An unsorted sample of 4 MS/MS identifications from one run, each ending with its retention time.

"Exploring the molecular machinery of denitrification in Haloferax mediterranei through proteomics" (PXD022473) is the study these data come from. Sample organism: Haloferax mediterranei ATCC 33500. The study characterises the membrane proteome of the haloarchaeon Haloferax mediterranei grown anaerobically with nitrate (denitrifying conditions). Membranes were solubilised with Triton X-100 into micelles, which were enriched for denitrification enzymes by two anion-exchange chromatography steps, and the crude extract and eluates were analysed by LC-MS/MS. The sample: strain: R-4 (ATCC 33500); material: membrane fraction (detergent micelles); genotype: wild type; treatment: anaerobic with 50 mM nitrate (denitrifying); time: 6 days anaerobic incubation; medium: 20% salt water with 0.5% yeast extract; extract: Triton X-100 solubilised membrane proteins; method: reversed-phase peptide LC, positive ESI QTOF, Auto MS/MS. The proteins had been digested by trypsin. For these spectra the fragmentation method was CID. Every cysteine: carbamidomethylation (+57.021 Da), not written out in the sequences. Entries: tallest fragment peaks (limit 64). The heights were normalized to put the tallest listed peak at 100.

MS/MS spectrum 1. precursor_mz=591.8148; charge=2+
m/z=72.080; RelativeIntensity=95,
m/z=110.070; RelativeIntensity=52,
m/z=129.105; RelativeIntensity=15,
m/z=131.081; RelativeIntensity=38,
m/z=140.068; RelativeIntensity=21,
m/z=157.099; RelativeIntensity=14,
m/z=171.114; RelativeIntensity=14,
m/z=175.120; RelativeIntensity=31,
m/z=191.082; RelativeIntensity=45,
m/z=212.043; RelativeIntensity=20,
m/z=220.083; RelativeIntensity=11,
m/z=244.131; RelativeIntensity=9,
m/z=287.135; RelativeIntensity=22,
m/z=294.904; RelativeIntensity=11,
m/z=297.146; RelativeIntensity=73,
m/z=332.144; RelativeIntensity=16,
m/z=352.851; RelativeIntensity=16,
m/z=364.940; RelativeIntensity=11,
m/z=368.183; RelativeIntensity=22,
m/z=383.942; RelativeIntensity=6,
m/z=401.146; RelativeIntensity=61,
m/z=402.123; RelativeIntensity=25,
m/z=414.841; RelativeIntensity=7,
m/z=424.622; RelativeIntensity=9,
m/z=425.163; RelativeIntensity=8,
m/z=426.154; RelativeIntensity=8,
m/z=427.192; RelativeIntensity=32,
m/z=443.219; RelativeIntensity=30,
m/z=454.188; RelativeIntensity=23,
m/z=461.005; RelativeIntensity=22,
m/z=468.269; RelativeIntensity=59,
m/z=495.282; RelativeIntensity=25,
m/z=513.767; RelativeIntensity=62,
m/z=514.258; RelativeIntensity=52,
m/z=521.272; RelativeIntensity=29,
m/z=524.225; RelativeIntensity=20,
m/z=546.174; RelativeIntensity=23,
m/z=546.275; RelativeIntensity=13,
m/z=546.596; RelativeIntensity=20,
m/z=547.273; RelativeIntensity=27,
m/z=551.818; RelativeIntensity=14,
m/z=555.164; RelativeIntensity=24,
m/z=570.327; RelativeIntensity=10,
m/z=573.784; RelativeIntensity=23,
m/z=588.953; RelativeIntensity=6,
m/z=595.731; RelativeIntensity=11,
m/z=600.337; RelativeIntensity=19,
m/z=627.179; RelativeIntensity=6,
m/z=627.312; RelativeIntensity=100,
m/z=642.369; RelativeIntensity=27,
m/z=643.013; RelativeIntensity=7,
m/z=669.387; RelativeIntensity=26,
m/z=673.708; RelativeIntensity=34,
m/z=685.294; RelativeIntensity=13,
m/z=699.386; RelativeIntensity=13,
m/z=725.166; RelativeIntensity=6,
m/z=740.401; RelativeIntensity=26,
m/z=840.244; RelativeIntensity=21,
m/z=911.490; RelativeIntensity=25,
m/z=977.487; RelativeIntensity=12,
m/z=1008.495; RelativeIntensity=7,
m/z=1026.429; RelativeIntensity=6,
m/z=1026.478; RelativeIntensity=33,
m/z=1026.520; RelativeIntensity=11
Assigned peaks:
72.080: immonium V
110.070: immonium H
157.099: b2+
175.120: y1+
244.131: b3+
287.135: internal SAQ
443.219: b5+
513.767: y9++
627.312: y5+
669.387: b7+
740.401: y6+
1008.495: b10+
1026.520: y9+
Proposed peptide: GVSAQLLSHDR
Reliability: very likely
Other contenders: none
RT: 37.2 min

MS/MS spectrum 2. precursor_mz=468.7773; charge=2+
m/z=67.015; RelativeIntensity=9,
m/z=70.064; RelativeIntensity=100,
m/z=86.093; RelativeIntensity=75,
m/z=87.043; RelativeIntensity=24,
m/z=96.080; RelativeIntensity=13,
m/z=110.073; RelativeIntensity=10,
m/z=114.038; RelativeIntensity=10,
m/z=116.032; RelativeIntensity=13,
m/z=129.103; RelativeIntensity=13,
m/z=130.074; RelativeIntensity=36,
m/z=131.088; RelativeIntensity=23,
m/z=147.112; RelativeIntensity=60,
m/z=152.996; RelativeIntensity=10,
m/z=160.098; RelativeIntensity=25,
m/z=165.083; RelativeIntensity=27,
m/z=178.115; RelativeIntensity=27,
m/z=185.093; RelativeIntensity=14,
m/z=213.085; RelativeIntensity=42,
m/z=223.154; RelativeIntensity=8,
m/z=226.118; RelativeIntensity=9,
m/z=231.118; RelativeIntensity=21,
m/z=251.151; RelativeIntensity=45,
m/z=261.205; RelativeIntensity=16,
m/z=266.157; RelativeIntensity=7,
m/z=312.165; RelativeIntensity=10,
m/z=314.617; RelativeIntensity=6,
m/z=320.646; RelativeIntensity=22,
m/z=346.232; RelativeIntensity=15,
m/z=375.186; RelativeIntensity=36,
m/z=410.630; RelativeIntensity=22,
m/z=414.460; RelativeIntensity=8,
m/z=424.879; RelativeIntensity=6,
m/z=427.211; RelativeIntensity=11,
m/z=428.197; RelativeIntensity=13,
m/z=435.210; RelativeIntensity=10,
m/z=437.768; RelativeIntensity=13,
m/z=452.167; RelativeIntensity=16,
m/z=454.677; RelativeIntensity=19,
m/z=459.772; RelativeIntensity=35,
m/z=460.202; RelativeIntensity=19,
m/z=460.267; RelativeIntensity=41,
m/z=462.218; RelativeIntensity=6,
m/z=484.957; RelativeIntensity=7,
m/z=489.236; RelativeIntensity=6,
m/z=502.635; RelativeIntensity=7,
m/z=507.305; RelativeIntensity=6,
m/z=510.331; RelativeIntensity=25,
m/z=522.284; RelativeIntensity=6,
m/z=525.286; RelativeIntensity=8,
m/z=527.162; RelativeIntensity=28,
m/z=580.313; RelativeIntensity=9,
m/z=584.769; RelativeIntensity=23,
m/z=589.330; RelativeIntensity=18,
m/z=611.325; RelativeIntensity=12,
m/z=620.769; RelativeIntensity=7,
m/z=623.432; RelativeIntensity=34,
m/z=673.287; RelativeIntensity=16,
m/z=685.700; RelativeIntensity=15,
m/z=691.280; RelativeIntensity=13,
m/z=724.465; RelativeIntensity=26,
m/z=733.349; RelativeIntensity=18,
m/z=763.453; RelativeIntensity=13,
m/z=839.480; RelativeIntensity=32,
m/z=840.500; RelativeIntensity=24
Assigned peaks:
70.064: immonium P
86.093: immonium L/I
110.073: immonium H
129.103: y1-H2O+
147.112: y1+
185.093: a2+
213.085: b2+
427.211: b4+
459.772: prec-H2O++
460.267: prec-NH3++
510.331: y4+
522.284: b5-H2O+
623.432: y5+
724.465: y6+
839.480: y7+
Proposed peptide: PDTLLHLK
Reliability: very likely
Other contenders: none
RT: 71.8 min

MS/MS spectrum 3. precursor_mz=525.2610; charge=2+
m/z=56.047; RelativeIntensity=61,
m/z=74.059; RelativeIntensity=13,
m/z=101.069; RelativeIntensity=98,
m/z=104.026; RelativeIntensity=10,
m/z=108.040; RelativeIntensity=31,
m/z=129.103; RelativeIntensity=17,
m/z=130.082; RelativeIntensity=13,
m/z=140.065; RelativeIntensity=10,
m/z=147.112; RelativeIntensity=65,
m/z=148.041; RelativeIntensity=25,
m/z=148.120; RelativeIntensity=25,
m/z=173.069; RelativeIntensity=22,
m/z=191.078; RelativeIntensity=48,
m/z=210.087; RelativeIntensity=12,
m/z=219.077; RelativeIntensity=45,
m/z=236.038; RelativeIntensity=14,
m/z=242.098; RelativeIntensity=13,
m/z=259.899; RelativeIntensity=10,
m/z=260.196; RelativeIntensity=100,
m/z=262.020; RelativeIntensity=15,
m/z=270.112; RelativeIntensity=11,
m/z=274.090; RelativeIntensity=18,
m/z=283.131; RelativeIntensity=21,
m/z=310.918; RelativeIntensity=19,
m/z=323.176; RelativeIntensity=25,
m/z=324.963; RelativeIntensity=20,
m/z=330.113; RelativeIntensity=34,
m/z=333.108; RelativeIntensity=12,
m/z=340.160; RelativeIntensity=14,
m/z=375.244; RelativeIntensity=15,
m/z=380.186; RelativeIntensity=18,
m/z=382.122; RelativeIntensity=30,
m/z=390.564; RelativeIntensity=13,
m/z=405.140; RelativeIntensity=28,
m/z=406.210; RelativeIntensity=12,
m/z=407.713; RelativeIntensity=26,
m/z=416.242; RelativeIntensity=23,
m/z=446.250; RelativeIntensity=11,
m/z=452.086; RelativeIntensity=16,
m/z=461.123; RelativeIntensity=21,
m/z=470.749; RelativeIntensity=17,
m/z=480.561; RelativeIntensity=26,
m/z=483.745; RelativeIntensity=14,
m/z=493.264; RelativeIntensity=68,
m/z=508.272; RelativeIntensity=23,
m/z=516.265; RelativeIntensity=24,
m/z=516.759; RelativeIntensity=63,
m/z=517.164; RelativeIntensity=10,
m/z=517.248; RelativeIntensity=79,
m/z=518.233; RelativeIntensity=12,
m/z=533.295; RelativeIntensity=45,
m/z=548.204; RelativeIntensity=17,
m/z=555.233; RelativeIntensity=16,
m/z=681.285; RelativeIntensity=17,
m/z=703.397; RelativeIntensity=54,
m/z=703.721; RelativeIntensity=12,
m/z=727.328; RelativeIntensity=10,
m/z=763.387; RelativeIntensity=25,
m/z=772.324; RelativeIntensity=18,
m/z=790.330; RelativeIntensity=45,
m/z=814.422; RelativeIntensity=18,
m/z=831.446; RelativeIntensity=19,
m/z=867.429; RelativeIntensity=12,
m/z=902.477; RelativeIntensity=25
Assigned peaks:
129.103: y1-H2O+
147.112: y1+
219.077: b2+
260.196: y2+
330.113: b3-NH3+
340.160: b4-CH4SO+
407.713: y8-NH3++
493.264: prec-CH4SO++
516.265: prec-H2O++
516.759: prec-NH3++
517.248: b5+
533.295: y5+
703.397: y7+
772.324: b8-H2O+
790.330: b8+
814.422: y8-NH3+
831.446: y8+
902.477: y9+
Proposed peptide: M(+15.99)AQGLSADIK
Reliability: very likely
Other contenders: none
RT: 31.1 min

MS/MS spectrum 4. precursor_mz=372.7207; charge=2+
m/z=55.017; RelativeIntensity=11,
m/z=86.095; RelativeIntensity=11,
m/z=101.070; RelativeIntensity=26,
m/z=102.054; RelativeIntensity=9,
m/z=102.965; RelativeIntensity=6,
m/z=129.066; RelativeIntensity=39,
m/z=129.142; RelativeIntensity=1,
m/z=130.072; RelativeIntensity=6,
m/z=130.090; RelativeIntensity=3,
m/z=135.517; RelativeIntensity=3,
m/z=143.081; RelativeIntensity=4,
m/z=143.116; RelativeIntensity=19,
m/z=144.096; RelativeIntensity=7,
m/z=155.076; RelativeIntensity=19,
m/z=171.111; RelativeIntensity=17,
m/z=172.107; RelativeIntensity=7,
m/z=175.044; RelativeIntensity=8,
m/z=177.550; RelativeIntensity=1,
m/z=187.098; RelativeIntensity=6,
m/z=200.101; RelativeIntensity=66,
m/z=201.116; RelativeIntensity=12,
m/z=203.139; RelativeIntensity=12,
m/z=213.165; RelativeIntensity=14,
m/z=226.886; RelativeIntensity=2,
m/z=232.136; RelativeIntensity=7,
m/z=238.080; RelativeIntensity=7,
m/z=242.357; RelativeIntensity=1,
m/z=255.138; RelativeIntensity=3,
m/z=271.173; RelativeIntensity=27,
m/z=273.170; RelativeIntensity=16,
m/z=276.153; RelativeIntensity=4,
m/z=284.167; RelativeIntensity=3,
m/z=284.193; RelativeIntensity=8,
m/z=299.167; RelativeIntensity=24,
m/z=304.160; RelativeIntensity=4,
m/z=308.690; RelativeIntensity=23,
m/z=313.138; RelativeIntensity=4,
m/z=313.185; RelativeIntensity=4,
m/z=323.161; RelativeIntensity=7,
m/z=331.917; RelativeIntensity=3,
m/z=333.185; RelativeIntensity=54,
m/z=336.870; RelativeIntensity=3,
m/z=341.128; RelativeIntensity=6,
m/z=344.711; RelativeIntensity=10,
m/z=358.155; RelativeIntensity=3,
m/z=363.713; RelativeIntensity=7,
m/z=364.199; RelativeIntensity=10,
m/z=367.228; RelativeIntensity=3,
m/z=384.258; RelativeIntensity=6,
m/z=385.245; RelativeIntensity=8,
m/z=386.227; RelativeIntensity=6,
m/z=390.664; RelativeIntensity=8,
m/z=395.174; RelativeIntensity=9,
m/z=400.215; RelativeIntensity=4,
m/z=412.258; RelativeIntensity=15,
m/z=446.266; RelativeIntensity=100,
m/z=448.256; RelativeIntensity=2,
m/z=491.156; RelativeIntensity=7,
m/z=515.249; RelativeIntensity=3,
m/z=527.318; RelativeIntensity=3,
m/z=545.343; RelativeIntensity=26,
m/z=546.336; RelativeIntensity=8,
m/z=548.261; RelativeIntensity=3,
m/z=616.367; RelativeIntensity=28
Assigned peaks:
86.095: immonium L/I
101.070: a2+
129.066: b2+
143.081: internal AA
143.116: internal AV-CO
171.111: internal AV
172.107: a3+
200.101: b3+
232.136: y2+
271.173: a4+
273.170: y5++
284.193: internal AVI
299.167: b4+
308.690: y6++
333.185: y3+
363.713: prec-H2O++
364.199: prec-NH3++
384.258: a5+
412.258: b5+
446.266: y4+
527.318: y5-H2O+
545.343: y5+
616.367: y6+
Proposed peptide: GAAVITGR
Reliability: very likely
Other contenders: none
RT: 15.8 min